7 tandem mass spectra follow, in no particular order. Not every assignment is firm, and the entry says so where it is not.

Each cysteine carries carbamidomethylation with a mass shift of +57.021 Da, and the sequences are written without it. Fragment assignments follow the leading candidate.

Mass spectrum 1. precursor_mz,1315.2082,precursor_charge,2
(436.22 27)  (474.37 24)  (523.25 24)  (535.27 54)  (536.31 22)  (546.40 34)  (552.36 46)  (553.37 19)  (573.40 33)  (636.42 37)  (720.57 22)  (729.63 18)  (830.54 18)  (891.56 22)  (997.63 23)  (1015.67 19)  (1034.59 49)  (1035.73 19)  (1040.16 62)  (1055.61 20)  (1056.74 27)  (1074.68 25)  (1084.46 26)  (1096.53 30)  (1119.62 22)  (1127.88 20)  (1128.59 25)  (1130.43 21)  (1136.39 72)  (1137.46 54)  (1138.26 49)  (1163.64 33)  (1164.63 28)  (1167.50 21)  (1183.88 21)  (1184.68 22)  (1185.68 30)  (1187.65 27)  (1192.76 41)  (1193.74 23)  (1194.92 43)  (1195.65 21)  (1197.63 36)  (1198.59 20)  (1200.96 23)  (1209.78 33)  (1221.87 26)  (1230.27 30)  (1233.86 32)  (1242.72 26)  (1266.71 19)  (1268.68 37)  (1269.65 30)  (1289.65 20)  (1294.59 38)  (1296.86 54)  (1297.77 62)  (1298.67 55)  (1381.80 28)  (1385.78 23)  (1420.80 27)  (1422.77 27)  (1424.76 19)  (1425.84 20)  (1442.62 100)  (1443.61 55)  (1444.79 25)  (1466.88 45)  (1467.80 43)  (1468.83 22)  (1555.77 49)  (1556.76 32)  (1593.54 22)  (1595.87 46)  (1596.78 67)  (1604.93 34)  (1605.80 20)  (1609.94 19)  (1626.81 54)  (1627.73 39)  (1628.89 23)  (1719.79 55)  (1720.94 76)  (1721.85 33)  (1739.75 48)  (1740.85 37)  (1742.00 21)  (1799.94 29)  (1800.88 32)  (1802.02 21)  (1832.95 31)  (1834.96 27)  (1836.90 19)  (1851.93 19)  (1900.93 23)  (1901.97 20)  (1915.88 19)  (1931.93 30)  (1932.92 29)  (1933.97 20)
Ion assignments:
- 474.37: y4
- 573.40: y5
- 830.54: y8
- 1034.59: y10
- 1163.64: y11
- 1385.78: y13
- 1442.62: y14
- 1555.77: y15
- 1626.81: y16
- 1739.75: y17
- 1194.92: y23²⁺
- 1230.27: y24²⁺
- 552.36: b6
- 1074.68: b11
- 1187.65: b12
- 1466.88: b15
- 1595.87: b16
- 1799.94: b18
- 1900.93: b19
- 436.22: b5-NH3
- 535.27: b6-NH3
- 1297.77: b14-H2O
- 536.31: b6-NH3 isotope
- 553.37: b6 isotope
- 1035.73: y10 isotope
- 1164.63: y11 isotope
- 1298.67: b14-H2O isotope
- 1443.61: y14 isotope
- 1467.80: b15 isotope
- 1556.76: y15 isotope
- 1627.73: y16 isotope
- 1740.85: y17 isotope
- 1800.88: b18 isotope
- 1901.97: b19 isotope
Peptide call: LGANPVPLQLAIGAEEGFTGVVDLVK plus a sodium ion in place of a proton (+21.982 Da), site not determined
P(correct): 90%

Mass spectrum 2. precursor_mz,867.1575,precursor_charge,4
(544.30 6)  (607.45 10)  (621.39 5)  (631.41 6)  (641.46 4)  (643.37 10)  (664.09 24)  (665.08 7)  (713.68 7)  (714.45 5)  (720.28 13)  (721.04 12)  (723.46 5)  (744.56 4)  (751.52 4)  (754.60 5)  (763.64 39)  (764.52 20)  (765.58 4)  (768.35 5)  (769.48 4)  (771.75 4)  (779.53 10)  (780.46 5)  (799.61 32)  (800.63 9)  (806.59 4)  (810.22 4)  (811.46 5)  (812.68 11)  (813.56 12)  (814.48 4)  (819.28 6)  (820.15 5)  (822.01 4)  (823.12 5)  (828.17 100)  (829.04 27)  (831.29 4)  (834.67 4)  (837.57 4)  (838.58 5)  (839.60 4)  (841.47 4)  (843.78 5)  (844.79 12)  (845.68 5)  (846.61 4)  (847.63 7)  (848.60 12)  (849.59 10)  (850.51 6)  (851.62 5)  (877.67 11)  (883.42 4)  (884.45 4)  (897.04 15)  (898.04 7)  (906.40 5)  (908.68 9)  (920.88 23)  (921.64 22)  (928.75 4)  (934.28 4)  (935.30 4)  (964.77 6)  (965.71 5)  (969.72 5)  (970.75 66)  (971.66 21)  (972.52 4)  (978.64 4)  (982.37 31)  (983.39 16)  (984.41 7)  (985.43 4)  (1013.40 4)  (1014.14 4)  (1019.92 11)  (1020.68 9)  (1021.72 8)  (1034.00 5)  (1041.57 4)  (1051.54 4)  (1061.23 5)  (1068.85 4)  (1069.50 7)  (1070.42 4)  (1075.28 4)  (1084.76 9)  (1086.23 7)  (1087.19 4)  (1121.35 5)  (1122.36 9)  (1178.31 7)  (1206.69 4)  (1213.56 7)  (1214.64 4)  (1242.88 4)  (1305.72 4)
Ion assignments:
- 1213.56: y10
- 607.45: y10²⁺
- 664.09: y11²⁺
- 720.28: y12²⁺
- 799.61: y14²⁺
- 828.17: y15²⁺
- 877.67: y16²⁺
- 920.88: y17²⁺
- 1019.92: y19²⁺
- 1084.76: y20²⁺
- 621.39: b5
- 768.35: b6
- 883.42: b7
- 982.37: b8
- 1069.50: b9
- 813.56: b14²⁺
- 970.75: y18²⁺ or b18²⁺
- 983.39: b8 isotope
- 1070.42: b9 isotope
- 1214.64: y10 isotope
Peptide call: DQVDYM[Oxidation]DVSTQQ[Deamidated]VVSVGASLIPFLEHDDANR
P(correct): 55%
Alternative assignments: DQVDYM[Oxidation]DVSTQ[Deamidated]QVVSVGASLIPFLEHDDANR (25%); DQVDYM[Oxidation]DVSTQQVVSVGASLIPFLEHDDANR selected as M+1 (5%)

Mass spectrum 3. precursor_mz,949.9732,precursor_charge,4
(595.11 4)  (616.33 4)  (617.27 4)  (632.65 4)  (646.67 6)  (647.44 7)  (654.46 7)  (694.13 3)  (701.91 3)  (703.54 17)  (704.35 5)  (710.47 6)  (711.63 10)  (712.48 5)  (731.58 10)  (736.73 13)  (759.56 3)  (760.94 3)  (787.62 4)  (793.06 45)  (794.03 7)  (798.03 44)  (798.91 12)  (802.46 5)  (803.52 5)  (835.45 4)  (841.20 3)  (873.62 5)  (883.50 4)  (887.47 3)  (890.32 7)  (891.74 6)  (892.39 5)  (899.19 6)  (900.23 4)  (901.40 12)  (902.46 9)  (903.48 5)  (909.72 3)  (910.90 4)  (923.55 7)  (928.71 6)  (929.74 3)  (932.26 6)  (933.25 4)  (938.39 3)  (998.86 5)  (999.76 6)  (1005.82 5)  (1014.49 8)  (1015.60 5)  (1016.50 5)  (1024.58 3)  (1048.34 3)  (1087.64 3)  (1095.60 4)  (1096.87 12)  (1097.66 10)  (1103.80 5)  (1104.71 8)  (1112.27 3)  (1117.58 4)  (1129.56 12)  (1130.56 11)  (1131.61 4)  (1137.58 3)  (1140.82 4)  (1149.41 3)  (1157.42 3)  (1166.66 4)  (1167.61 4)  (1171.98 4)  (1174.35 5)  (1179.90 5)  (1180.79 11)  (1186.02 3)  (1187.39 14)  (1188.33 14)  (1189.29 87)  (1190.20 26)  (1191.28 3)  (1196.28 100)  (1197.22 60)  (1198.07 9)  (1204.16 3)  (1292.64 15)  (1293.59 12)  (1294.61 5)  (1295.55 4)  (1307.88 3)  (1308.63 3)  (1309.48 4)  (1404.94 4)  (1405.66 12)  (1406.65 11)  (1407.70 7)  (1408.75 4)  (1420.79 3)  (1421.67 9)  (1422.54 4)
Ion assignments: nothing assigned
Peptide call: unassigned

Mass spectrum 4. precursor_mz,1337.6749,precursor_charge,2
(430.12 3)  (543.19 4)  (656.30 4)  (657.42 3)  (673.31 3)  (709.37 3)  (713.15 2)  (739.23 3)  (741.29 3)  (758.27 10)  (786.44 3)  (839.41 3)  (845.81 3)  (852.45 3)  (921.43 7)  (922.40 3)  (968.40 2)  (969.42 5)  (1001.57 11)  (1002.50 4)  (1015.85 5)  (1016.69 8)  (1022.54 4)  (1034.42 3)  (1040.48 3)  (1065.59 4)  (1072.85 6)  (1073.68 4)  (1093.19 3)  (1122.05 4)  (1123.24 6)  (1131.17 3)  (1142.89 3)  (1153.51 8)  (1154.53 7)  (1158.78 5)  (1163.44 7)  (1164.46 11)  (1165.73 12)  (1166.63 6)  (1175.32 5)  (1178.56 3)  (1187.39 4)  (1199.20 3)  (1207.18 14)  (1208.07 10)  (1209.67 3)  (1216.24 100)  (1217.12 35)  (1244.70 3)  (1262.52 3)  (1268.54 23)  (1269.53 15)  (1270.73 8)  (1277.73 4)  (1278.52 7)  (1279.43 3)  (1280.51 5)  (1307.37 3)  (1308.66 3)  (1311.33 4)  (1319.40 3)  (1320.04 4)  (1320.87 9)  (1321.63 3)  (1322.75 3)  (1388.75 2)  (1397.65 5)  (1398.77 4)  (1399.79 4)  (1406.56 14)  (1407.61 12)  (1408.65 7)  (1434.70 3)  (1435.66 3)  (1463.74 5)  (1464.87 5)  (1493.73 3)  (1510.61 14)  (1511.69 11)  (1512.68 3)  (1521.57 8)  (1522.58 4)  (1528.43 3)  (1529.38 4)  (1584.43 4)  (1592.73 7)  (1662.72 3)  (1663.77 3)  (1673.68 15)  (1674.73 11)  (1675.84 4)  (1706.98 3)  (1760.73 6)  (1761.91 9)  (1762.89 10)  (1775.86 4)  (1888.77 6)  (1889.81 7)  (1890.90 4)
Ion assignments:
- 673.31: y6
- 786.44: y7
- 1164.46: y10
- 1406.56: y12
- 1521.57: y13
- 430.12: b4
- 656.30: b6
- 969.42: b9
- 1040.48: b10
- 1153.51: b11
- 1268.54: b12
- 1397.65: b13
- 1510.61: b14
- 1673.68: b15
- 1760.73: b16
- 1888.77: b17
- 1216.24: b22²⁺
- 1022.54: b10-H2O
- 1207.18: b22-H2O²⁺
- 1154.53: b11 isotope
- 1269.53: b12 isotope
- 1398.77: b13 isotope
- 1407.61: y12 isotope
- 1511.69: b14 isotope
- 1522.58: y13 isotope
- 1674.73: b15 isotope
- 1889.81: b17 isotope
Peptide call: STLKPEGQQALDQ[Deamidated]LYSQLSNLDPK
P(correct): 98%
Error: -5.4 ppm
Stretches of unproven order: S1-K4, P5-E6, G7-Q9, S19-D22, P23-K24

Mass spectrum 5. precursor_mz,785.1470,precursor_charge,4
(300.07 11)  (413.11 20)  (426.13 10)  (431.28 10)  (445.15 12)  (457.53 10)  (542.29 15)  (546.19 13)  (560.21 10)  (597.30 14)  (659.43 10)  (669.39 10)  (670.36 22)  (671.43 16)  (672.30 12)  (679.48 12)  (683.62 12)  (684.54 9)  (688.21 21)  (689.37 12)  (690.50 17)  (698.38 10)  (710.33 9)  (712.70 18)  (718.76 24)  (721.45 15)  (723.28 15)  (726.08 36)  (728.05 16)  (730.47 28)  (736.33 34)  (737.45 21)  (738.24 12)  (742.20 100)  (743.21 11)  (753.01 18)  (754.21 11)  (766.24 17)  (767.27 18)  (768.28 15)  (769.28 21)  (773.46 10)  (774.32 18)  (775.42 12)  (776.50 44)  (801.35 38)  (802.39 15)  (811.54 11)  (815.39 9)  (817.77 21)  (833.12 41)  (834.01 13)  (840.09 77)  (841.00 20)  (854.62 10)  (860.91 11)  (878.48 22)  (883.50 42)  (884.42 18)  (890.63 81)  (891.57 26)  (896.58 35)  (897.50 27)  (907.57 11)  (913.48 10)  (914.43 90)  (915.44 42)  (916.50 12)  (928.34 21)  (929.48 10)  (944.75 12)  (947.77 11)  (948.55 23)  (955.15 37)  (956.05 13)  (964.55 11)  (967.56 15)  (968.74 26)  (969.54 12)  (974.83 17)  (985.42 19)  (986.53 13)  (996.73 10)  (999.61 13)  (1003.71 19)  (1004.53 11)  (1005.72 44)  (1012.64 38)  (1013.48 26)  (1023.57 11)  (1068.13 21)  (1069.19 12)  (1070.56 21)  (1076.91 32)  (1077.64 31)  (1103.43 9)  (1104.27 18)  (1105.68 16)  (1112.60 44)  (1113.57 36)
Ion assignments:
- 597.30: y5
- 710.33: y6
- 776.50: y14²⁺
- 833.12: y15²⁺
- 883.50: y16²⁺
- 955.15: y17²⁺
- 1012.64: y18²⁺
- 1076.91: y19²⁺
- 1112.60: y20²⁺
- 742.20: y20³⁺
- 431.28: b4
- 560.21: b5
- 688.21: b6
- 801.35: b7
- 914.43: b8
- 985.42: b9
- 542.29: b5-H2O
- 967.56: b9-H2O
- 689.37: b6 isotope
- 802.39: b7 isotope
- 915.44: b8 isotope
- 986.53: b9 isotope
Peptide call: SETIEQLIAEDE[Methyl]TLDANELGEILHAIEK
P(correct): 45%
Alternative assignments: SETIEQLIAEDETLDANELGE[Methyl]ILHAIEK (20%); SETIEQLIAE[Methyl]DETLDANELGEILHAIEK (10%); SETIEQLIAEDETLDANE[Methyl]LGEILHAIEK (5%)
Same sequence; the site is what is uncertain.

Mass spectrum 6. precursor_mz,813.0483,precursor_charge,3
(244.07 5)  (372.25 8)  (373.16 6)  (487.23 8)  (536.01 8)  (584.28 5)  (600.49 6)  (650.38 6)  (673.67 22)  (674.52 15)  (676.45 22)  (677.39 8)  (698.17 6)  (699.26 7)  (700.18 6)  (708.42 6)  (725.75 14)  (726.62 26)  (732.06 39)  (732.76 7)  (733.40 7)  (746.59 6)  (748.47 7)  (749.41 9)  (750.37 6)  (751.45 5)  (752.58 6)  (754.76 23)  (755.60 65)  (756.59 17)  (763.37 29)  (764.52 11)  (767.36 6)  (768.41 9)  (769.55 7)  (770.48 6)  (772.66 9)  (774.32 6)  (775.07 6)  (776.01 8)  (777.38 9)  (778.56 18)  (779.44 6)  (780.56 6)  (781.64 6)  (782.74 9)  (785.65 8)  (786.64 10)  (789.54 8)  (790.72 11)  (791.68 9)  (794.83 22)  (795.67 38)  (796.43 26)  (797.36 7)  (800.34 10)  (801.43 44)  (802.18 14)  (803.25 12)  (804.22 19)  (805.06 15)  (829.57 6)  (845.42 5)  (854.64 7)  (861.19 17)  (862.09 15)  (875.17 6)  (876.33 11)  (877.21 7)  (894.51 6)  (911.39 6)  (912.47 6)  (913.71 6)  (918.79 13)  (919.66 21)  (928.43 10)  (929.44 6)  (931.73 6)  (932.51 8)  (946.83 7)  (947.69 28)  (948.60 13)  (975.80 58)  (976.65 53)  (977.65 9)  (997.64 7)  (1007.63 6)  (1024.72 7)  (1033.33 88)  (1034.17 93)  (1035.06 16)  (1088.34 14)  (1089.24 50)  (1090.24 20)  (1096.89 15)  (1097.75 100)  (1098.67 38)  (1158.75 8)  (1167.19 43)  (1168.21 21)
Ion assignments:
- 676.45: y6
- 763.37: y7
- 876.33: y8
- 536.01: y10²⁺
- 600.49: y11²⁺
- 755.60: y13²⁺
- 947.69: y17²⁺
- 975.80: y18²⁺
- 1033.33: y19²⁺
- 1097.75: y20²⁺
- 732.06: y20³⁺
- 244.07: b2
- 372.25: b3
- 487.23: b4
- 928.43: b9
- 1096.89: b20²⁺
- 584.28: b6-NH3
- 698.17: b7-H2O
- 699.26: b7-NH3
- 911.39: b9-NH3
- 677.39: y6 isotope
- 764.52: y7 isotope
- 877.21: y8 isotope
- 929.44: b9 isotope
Peptide call: NEQDGGDLVYFQ[Deamidated]GHISPGIYAR
P(correct): 90%
Error: -4.7 ppm
Stretches of unproven order: N1-E2, G6-V9, Y10-F11, G13-H14, P17-Y20, A21-R22

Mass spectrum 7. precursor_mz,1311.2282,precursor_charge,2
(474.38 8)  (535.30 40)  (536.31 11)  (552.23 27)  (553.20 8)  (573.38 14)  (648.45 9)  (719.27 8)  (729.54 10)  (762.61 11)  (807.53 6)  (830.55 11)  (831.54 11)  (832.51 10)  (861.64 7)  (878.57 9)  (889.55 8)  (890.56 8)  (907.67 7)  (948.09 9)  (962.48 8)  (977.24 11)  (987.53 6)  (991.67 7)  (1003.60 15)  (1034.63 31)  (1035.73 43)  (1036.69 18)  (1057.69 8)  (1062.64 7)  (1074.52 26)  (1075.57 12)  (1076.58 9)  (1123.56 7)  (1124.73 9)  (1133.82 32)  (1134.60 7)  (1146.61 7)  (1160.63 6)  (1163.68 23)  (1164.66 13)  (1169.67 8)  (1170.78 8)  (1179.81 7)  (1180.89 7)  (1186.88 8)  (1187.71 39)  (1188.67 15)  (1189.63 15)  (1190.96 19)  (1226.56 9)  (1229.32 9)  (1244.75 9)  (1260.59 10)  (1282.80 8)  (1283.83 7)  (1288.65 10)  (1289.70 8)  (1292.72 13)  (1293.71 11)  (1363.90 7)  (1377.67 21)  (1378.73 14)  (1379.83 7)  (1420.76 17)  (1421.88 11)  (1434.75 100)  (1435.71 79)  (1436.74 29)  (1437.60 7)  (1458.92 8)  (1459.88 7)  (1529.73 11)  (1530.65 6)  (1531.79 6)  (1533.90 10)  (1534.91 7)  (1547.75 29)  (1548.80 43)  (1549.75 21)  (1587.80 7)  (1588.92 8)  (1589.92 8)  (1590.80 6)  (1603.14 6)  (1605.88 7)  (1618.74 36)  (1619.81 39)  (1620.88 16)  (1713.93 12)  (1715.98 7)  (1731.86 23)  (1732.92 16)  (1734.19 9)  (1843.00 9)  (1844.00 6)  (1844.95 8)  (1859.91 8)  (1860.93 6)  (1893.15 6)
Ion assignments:
- 474.38: y4
- 573.38: y5
- 729.54: y7
- 830.55: y8
- 1034.63: y10
- 1163.68: y11
- 1377.67: y13
- 1434.75: y14
- 1547.75: y15
- 1618.74: y16
- 1731.86: y17
- 1859.91: y18
- 1035.73: y20²⁺
- 1133.82: y22²⁺
- 552.23: b6
- 762.61: b8
- 1003.60: b10
- 1074.52: b11
- 1187.71: b12
- 1244.75: b13
- 1458.92: b15
- 1587.80: b16
- 1893.15: b19
- 1146.61: y11-NH3
- 1288.65: y12-H2O
- 1529.73: y15-H2O
- 1713.93: y17-H2O
- 1843.00: y18-NH3
- 535.30: b6-NH3
- 1057.69: b11-NH3
- 1169.67: b12-H2O
- 1170.78: b12-NH3
- 1226.56: b13-H2O or y24²⁺
- 536.31: b6-NH3 isotope
- 553.20: b6 isotope
- 1075.57: b11 isotope
- 1164.66: y11 isotope
- 1188.67: b12 isotope
- 1289.70: y12-H2O isotope
- 1378.73: y13 isotope
- 1435.71: y14 isotope
- 1459.88: b15 isotope
- 1530.65: y15-H2O isotope
- 1588.92: b16 isotope
- 1619.81: y16 isotope
- 1732.92: y17 isotope
- 1844.00: y18-NH3 isotope
- 1860.93: y18 isotope
Peptide call: LGANPVPLQLAIGAE[Methyl]EGFTGVVDLVK
P(correct): 85%
Error: -2.2 ppm
Stretches of unproven order: L1-N4, P5-V6, P7-L8, A14-E15, G17-F18, G20-V21, D23-K26

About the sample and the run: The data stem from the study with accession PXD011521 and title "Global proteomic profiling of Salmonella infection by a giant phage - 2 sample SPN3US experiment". The protein sample was treated with trypsin for digestion. Acquired on LTQ Orbitrap Velos. Expect fragment mass errors of up to 0.5 m/z.